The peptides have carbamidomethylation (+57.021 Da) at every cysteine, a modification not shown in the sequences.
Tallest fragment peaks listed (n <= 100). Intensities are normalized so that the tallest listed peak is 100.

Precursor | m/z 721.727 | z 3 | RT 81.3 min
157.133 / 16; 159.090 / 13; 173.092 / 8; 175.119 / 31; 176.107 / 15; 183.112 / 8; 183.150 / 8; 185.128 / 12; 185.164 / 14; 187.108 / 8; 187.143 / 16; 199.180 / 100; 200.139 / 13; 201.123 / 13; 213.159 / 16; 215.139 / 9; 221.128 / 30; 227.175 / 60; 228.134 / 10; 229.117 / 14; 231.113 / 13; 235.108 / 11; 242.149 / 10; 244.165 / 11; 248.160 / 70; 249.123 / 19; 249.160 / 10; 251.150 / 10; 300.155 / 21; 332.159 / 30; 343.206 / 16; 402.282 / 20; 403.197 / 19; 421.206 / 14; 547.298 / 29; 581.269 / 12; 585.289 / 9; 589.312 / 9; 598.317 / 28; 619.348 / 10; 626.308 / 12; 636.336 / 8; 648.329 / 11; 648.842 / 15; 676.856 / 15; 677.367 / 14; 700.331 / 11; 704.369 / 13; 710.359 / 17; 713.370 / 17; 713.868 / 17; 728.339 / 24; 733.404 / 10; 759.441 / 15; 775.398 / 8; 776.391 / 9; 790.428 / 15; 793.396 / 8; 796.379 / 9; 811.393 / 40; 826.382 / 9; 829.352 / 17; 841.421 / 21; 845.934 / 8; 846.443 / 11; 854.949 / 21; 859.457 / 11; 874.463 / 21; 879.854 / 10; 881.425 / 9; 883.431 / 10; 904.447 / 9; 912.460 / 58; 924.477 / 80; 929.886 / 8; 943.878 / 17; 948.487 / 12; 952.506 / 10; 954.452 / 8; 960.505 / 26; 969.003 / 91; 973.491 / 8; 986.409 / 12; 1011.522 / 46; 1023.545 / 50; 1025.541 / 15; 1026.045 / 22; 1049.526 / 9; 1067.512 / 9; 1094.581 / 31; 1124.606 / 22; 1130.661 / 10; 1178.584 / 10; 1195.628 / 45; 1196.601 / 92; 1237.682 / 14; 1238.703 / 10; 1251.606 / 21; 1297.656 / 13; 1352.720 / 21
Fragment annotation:
- a2+, 199.180
- y16++, 969.003
- b2+, 227.175
- y15++, 912.460
- y8+, 1011.522
- y1+, 175.119
- y17++ 13C, 1026.045
- y9+, 1124.606
- y14++, 854.949
- y7+, 874.463
- y11+, 1352.720
- y3+, 402.282
- y17++, 1025.541
- y6+, 759.441
- y13++, 790.428
- y11++, 676.856
- y10+, 1237.682
- y14-H2O++ 13C, 846.443
- y10++, 619.348
- y12++, 733.404
- y14-H2O++, 845.934
Proposed sequence: ILLDENIDLIHDIEDKVR (99%)
Intensity explained: 31% | Cleavages seen: 14 of 17 | Taxon: Nasonia vitripennis | Precursor neutral mass: 2162.159 Da
Likely interfering peptide: CKDYYVPSALQLFSTSMR (3+), giving y5+ 581.269, y6+ 728.339, b6+ 829.352, y7+ 841.421

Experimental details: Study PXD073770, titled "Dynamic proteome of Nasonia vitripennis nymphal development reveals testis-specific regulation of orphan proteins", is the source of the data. Taxon: Nasonia vitripennis. Proteins were digested with trypsin. The mass spectrometer used for acquisition was Q Exactive HF.